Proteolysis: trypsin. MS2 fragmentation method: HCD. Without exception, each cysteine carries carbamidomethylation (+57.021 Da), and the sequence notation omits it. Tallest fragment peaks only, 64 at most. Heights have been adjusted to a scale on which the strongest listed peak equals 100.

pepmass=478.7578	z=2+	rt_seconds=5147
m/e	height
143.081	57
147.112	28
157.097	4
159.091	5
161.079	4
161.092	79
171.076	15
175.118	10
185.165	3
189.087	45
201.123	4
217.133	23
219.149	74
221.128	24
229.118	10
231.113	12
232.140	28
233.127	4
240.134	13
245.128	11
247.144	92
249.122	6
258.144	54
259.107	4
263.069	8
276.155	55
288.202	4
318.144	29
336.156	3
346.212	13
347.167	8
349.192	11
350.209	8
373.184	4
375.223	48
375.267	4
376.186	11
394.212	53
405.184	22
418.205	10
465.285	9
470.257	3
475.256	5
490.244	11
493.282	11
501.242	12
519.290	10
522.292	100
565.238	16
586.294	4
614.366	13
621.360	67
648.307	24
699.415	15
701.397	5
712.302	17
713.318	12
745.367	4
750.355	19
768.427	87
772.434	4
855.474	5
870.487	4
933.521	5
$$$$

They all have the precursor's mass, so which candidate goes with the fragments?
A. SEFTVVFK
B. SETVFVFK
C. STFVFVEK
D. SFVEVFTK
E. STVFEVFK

C, that is, STFVFVEK.

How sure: 0.99
Annotation: 147.112 -> y1; 276.155 -> y2; 375.223 -> y3; 522.292 -> y4; 621.360 -> y5; 768.427 -> y6; 189.087 -> b2; 336.156 -> b3; 258.144 -> y2-H2O; 171.076 -> b2-H2O; 318.144 -> b3-H2O; 161.092 -> a2; 201.123 -> VE-CO internal; 219.149 -> FV-CO internal; 221.128 -> TF-CO internal; 229.118 -> VE internal; 231.113 -> TF-H2O internal; 247.144 -> FV internal; 249.122 -> TF internal; 346.212 -> VFV internal; 376.186 -> FVE internal; 394.212 -> FVF internal; 475.256 -> VFVE internal; 493.282 -> FVFV internal